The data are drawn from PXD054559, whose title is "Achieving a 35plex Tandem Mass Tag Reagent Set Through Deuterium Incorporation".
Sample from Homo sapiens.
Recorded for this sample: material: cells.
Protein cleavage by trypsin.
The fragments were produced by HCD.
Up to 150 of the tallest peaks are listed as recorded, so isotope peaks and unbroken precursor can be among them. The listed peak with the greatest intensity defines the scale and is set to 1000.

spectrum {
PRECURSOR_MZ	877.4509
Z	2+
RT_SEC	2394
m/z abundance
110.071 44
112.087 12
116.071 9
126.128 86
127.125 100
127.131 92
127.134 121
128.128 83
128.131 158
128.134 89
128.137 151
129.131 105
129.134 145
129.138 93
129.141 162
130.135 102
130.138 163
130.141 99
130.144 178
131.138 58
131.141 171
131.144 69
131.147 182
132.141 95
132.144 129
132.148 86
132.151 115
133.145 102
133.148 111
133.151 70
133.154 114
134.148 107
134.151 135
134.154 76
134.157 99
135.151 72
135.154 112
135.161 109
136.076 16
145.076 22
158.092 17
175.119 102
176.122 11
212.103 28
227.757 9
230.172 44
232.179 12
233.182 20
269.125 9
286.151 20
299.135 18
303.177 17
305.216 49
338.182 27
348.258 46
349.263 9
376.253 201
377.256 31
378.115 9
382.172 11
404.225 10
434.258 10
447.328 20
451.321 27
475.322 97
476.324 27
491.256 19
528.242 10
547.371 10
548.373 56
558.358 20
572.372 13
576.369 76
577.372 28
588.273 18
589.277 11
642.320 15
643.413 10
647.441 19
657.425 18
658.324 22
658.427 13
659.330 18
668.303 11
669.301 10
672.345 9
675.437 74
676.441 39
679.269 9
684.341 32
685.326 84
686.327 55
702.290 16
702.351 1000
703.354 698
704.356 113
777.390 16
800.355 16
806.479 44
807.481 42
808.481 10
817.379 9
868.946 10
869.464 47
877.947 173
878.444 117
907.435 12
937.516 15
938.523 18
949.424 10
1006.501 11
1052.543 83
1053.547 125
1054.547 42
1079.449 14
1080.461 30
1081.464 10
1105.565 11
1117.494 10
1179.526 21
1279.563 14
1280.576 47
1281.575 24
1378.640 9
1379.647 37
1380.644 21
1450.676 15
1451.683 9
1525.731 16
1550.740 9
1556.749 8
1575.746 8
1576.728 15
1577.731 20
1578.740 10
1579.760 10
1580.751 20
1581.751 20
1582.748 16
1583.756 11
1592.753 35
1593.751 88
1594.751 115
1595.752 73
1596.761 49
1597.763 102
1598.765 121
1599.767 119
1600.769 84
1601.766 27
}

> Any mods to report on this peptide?
Yes. Modification entry: a TMTpro tag on the N-terminus.

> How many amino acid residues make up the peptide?
Its length is 13 residues.

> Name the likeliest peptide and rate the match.
[TMTpro]-AVTVMMDPNSTQR
Estimated confidence: very strong, 99%

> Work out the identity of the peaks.
175.119 [y1] | 303.177 [y2] | 404.225 [y3] | 491.256 [y4] | 702.351 [y6] | 817.379 [y7] | 1079.449 [y9] | 1279.563 [y11] | 1378.640 [y12] | 376.253 [b1] | 475.322 [b2] | 576.369 [b3] | 675.437 [b4] | 806.479 [b5] | 937.516 [b6] | 1052.543 [b7] | 158.092 [y1-NH3] | 286.151 [y2-NH3] | 588.273 [y5-NH3] | 684.341 [y6-H2O] | 685.326 [y6-NH3] | 800.355 [y7-NH3] | 558.358 [b3-H2O] | 657.425 [b4-H2O] | 348.258 [a1] | 447.328 [a2] | 548.373 [a3] | 647.441 [a4] | 868.946 [precursor-NH3++] | 212.103 [int(PN)] | 299.135 [int(PNS)] | 378.115 [int(MMD)] | 528.242 [int(PNSTQ)] | 112.087 [imm R-NH3] | 305.216 [cleaved tag] | 126.128 [reporter ion] | 127.125 [reporter ion] | 127.131 [reporter ion] | 127.134 [reporter ion] | 128.128 [reporter ion] | 128.131 [reporter ion] | 128.134 [reporter ion] | 128.137 [reporter ion] | 129.131 [reporter ion] | 129.134 [reporter ion] | 129.138 [reporter ion] | 129.141 [reporter ion] | 130.135 [reporter ion] | 130.138 [reporter ion] | 130.141 [reporter ion] | 130.144 [reporter ion] | 131.138 [reporter ion] | 131.141 [reporter ion] | 131.144 [reporter ion] | 131.147 [reporter ion] | 132.141 [reporter ion] | 132.144 [reporter ion] | 132.148 [reporter ion] | 132.151 [reporter ion] | 133.145 [reporter ion] | 133.148 [reporter ion] | 133.151 [reporter ion] | 133.154 [reporter ion] | 134.148 [reporter ion] | 134.151 [reporter ion] | 134.154 [reporter ion] | 134.157 [reporter ion] | 135.151 [reporter ion] | 135.154 [reporter ion] | 135.161 [reporter ion] | 176.122 [y1 13C] | 349.263 [a1 13C] | 377.256 [b1 13C] | 476.324 [b2 13C] | 577.372 [b3 13C] | 589.277 [y5-NH3 13C] | 658.427 [b4-H2O 13C] | 676.441 [b4 13C] | 686.327 [y6-NH3 13C] | 703.354 [y6 13C] | 704.356 [y6 13C2] | 807.481 [b5 13C] | 808.481 [b5 13C2] | 938.523 [b6 13C]

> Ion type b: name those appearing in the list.
b1, b2, b3, b4, b5, b6 and b7.